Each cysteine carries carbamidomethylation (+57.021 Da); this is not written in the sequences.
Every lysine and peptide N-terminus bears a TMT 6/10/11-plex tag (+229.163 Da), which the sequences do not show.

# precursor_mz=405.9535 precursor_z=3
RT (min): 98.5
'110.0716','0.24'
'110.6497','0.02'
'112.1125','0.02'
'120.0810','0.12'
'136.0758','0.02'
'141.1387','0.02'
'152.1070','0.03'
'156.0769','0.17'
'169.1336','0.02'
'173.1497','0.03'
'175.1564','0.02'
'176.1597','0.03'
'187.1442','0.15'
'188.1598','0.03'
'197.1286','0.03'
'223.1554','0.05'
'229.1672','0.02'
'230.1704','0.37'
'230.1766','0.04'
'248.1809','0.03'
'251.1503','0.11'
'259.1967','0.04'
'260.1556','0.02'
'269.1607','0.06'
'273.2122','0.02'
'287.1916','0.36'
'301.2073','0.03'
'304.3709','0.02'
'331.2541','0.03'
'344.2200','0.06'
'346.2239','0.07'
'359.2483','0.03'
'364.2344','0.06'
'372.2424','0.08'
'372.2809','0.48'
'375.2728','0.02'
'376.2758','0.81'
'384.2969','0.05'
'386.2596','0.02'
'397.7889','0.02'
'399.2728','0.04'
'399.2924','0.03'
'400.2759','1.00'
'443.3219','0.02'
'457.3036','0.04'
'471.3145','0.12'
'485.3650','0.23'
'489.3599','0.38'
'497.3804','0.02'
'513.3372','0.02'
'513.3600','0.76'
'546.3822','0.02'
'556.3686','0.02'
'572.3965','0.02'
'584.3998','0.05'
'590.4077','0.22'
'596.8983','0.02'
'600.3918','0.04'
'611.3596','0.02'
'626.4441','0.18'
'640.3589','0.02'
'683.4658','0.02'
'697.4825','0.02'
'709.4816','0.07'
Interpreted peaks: 230.1704 is intact tag, 259.1967 is a1, 287.1916 is b1, 359.2483 is y1-17, 372.2809 is a2, 376.2758 is y1, 400.2759 is b2, 485.3650 is a3, 489.3599 is y2, 513.3600 is b3, 572.3965 is y3-18, 590.4077 is y3, 626.4441 is b4, 709.4816 is b5-18
Likeliest peptide: GLILTLK
Chance of being right: 98%
Formula: C52[13C]8H108N10[15N]2O13 | Calculated mass: 1214.8368 Da | Bond coverage: 6 of 6 | Protein: Phenazine biosynthesis-like domain-containing protein (PBLD, P30039) | Species: Homo sapiens | Measured neutral mass: 1214.839 Da | Order not fixed by the main ion series: none

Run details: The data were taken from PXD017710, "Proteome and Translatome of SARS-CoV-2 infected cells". The sample material stems from Homo sapiens. The proteins were cleaved with trypsin. Which instrument and fragmentation? Q Exactive HF and HCD.